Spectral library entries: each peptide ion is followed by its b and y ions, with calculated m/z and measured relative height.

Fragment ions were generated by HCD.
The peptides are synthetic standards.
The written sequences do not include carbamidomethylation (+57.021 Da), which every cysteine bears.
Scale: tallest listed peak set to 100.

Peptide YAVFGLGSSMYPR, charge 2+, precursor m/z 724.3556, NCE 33
* 175.12,10% [y1]
* 235.11,100% [b2]
* 272.17,24% [y2]
* 334.18,27% [b3]
* 399.18,2% [y7^2]
* 435.24,8% [y3]
* 481.24,2% [b4]
* 538.27,2% [b5]
* 557.77,1% [y10^2]
* 566.28,6% [y4]
* 653.31,12% [y5]
* 740.34,14% [y6]
* 797.36,73% [y7]
* 910.45,22% [y8]
* 967.47,73% [y9]
* 1114.54,63% [y10]
* 1213.60,13% [y11]
* 1284.64,3% [y12]

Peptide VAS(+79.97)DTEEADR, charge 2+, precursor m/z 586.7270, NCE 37
* 171.11,39% [b2]
* 175.12,68% [y1]
* 290.15,15% [y2]
* 338.11,5% [b3]
* 360.66,4% [y6^2]
* 361.18,51% [y3]
* 490.23,78% [y4]
* 619.27,63% [y5]
* 720.32,100% [y6]
* 835.34,33% [y7]
* 1002.34,10% [y8]

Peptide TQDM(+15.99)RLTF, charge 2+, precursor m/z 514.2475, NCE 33
* 166.09,81% [y1]
* 230.11,46% [b2]
* 267.13,26% [y2]
* 324.64,10% [b5^2]
* 345.14,7% [b3]
* 381.18,9% [b6^2]
* 431.71,8% [b7^2]
* 536.32,12% [y4]
* 648.28,13% [b5]
* 683.35,38% [y5]
* 761.36,13% [b6]
* 798.38,100% [y6]
* 862.41,25% [b7]
* 926.44,10% [y7]

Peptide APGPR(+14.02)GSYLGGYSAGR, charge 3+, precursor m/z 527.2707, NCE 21
* 169.10,4% [b2]
* 232.14,4% [y2]
* 277.14,8% [y5^2]
* 303.18,10% [y3]
* 305.65,3% [y6^2]
* 334.16,15% [y7^2]
* 390.21,39% [y4]
* 390.70,16% [y8^2]
* 400.71,14% [b8^2]
* 457.25,92% [b9^2]
* 485.76,33% [b10^2]
* 514.27,19% [b11^2]
* 553.27,18% [y5]
* 595.80,17% [b12^2]
* 610.29,31% [y6]
* 637.34,1% [b7]
* 639.32,6% [b13^2]
* 667.32,100% [y7]
* 677.85,3% [y13^2]
* 706.36,36% [y14^2]
* 754.88,8% [y15^2]
* 780.40,6% [y8]
* 800.40,22% [b8]
* 913.49,19% [b9]
* 970.51,7% [b10]
* 1027.53,7% [b11]

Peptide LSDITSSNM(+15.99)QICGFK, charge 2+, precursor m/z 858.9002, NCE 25
* 147.11,12% [y1]
* 201.12,14% [b2]
* 294.18,4% [y2]
* 316.15,71% [b3]
* 351.20,21% [y3]
* 429.23,19% [b4]
* 511.23,55% [y4]
* 530.28,16% [b5]
* 594.26,5% [y10^2]
* 617.31,5% [b6]
* 624.32,15% [y5]
* 644.79,15% [y11^2]
* 701.33,12% [y12^2]
* 752.38,8% [y6]
* 758.84,4% [y13^2]
* 899.41,12% [y7]
* 1013.45,27% [y8]
* 1100.49,52% [y9]
* 1187.52,90% [y10]
* 1206.57,9% [b11]
* 1288.57,100% [y11]
* 1401.65,9% [y12]
* 1423.62,6% [b13]
* 1516.68,5% [y13]

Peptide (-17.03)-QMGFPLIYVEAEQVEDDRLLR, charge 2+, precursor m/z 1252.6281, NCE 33
* 175.12,53% [y1]
* 288.20,6% [y2]
* 401.29,18% [y3]
* 447.17,100% [b4]
* 544.22,34% [b5]
* 557.39,83% [y4]
* 657.31,94% [b6]
* 672.42,58% [y5]
* 736.87,4% [y12^2]
* 770.39,62% [b7]
* 787.44,15% [y6]
* 867.94,14% [y14^2]
* 916.48,7% [y7]
* 924.48,10% [y15^2]
* 933.45,20% [b8]
* 1015.55,7% [y8]
* 1029.55,32% [y17^2]
* 1032.52,8% [b9]
* 1131.59,8% [y19^2]
* 1143.61,11% [y9]
* 1232.60,8% [b11]
* 1343.69,9% [y11]
* 1472.73,8% [y12]
* 1717.81,27% [b15]
* 1734.87,13% [y14]
* 1847.95,5% [y15]

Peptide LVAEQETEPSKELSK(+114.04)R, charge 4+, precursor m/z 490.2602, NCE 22
* 175.12,1% [y1]
* 213.16,14% [b2]
* 284.20,2% [b3]
* 353.54,14% [y8^3]
* 413.24,4% [b4]
* 417.26,1% [y2]
* 473.25,1% [y11^3]
* 481.27,4% [y7^2]
* 504.29,5% [y3]
* 515.93,5% [y12^3]
* 529.80,100% [y8^2]
* 541.30,6% [b5]
* 558.95,2% [y13^3]
* 582.63,20% [y14^3]
* 594.32,18% [y9^2]
* 615.65,5% [y15^3]
* 617.37,2% [y4]
* 644.85,24% [y10^2]
* 670.34,8% [b6]
* 671.33,6% [b12^2]
* 709.37,10% [y11^2]
* 746.42,2% [y5]
* 771.39,4% [b7]
* 773.40,9% [y12^2]

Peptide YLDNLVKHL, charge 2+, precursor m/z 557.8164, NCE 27
* 132.10,14% [y1]
* 269.16,18% [y2]
* 277.15,25% [b2]
* 362.23,11% [y6^2]
* 392.18,10% [b3]
* 397.26,9% [y3]
* 419.74,19% [y7^2]
* 476.28,21% [y8^2]
* 492.27,11% [b8^2]
* 496.32,7% [y4]
* 609.41,7% [y5]
* 723.45,18% [y6]
* 838.48,100% [y7]
* 951.56,12% [y8]

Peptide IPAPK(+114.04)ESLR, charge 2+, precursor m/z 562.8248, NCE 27
* 175.12,1% [y1]
* 211.14,8% [b2]
* 282.18,7% [b3]
* 375.24,1% [y3]
* 422.24,33% [y6^2]
* 457.76,11% [y7^2]
* 504.28,2% [y4]
* 506.28,100% [y8^2]
* 746.42,2% [y5]
* 843.47,24% [y6]
* 914.51,17% [y7]
* 1011.56,8% [y8]

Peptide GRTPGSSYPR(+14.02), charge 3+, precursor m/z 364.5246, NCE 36
* 143.60,4% [y2^2]
* 158.09,6% [b3^2]
* 189.13,67% [y1]
* 214.13,15% [b2]
* 286.19,100% [y2]
* 315.18,32% [b3]
* 449.25,14% [y3]
* 469.25,19% [b5]
* 536.28,15% [y4]
* 556.28,5% [b6]
* 623.31,4% [y5]
* 643.32,4% [b7]
* 680.34,2% [y6]